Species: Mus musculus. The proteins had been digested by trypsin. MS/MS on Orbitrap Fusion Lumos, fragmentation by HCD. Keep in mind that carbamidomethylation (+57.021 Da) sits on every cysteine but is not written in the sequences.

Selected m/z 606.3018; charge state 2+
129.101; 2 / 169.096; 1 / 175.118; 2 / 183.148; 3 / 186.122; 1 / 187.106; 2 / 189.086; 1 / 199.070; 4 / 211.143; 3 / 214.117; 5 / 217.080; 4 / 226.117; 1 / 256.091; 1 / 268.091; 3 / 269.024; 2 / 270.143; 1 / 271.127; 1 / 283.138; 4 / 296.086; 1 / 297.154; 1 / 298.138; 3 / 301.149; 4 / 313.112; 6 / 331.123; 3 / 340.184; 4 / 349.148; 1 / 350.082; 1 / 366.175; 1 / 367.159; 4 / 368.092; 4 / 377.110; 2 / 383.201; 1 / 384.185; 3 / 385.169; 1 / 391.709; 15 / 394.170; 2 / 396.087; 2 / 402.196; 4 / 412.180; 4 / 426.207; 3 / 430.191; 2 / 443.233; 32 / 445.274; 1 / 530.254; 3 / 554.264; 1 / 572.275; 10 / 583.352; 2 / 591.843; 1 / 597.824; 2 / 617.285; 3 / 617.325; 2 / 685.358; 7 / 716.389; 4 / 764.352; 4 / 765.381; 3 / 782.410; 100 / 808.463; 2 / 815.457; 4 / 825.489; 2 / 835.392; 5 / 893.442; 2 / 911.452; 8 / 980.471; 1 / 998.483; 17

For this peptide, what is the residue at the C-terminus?
Arginine [R].

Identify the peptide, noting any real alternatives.
GGVSEPLEPNGR
Reliability: 99%

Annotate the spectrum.
169.096  int VS-H2O
175.118  y1
183.148  int PL-CO
186.122  a3
187.106  int VS
189.086  int SE-CO
199.070  int SE-H2O
211.143  int PL
214.117  b3
217.080  int SE
283.138  b4-H2O
301.149  b4
340.184  int EPL
391.709  y7++
402.196  a5
412.180  b5-H2O
426.207  y4-NH3
430.191  b5
443.233  y4
554.264  y5-H2O
572.275  y5
685.358  y6
765.381  y7-NH3
782.410  y7
893.442  y8-H2O
911.452  y8
998.483  y9

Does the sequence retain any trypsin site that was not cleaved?
Zero missed sites.

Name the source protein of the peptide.
Myeloperoxidase (Mpo, P11247), residues 619 to 630.